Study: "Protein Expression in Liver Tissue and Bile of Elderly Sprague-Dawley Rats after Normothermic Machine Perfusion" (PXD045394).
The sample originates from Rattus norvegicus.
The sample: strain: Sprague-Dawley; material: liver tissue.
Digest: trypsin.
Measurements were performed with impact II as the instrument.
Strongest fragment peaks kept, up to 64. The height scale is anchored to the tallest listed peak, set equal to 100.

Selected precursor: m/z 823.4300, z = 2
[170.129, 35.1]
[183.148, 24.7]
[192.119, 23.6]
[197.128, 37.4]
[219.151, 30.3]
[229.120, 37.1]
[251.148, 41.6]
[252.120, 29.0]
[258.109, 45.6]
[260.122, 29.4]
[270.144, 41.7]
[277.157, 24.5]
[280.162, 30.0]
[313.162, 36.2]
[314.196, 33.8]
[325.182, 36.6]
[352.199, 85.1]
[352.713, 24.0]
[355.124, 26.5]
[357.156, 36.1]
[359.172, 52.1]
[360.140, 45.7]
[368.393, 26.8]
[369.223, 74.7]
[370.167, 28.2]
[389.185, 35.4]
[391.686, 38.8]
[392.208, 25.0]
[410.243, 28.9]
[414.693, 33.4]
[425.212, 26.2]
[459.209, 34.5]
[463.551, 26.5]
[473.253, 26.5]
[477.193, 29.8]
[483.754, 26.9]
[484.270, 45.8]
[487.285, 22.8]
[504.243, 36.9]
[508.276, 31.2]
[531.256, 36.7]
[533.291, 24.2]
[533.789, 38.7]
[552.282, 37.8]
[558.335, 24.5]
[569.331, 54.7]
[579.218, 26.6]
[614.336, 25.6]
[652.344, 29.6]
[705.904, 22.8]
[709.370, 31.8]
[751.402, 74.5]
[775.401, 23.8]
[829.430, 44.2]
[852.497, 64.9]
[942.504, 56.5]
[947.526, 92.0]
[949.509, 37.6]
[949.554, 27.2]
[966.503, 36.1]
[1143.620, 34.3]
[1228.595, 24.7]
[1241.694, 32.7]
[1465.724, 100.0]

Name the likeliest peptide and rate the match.
1) EQFVSILMESIPPR, confident, 99%

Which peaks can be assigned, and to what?
258.109 is b2; 352.199 is y3-NH3; 369.223 is y3; 504.243 is b4; 569.331 is y5; 829.430 is y7; 942.504 is y8; 1241.694 is y11

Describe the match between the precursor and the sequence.
The calculated m/z comes out at 823.4345, for an error of -5.5 ppm.

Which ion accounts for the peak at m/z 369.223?
m/z 369.223, ion y3, the last 3 residues (PPR), charge 1+.

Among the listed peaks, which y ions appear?
y3, y5, y7, y8 and y11.